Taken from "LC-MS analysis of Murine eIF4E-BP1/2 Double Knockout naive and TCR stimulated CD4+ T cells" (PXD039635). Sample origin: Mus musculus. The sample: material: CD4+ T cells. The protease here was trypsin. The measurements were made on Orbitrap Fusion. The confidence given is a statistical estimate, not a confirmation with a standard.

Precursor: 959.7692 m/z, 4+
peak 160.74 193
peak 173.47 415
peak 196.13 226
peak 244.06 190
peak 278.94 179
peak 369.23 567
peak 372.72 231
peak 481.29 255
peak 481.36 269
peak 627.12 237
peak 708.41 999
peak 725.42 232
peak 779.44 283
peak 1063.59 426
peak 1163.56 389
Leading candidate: KPGILGDSPLGTLQAGAQPSNSLLGELSAGGGLAPELPPR
Probability correct: 0.60
Close rivals: another sequence or form, probability 0.40
Fragment annotation:
peak 160.74 193 (none)
peak 173.47 415 (none)
peak 196.13 226 (none)
peak 244.06 190 (none)
peak 278.94 179 (none)
peak 369.23 567 (y3)
peak 372.72 231 (none)
peak 481.29 255 (none)
peak 481.36 269 (none)
peak 627.12 237 (none)
peak 708.41 999 (y6)
peak 725.42 232 (none)
peak 779.44 283 (y7)
peak 1063.59 426 (y11)
peak 1163.56 389 (none)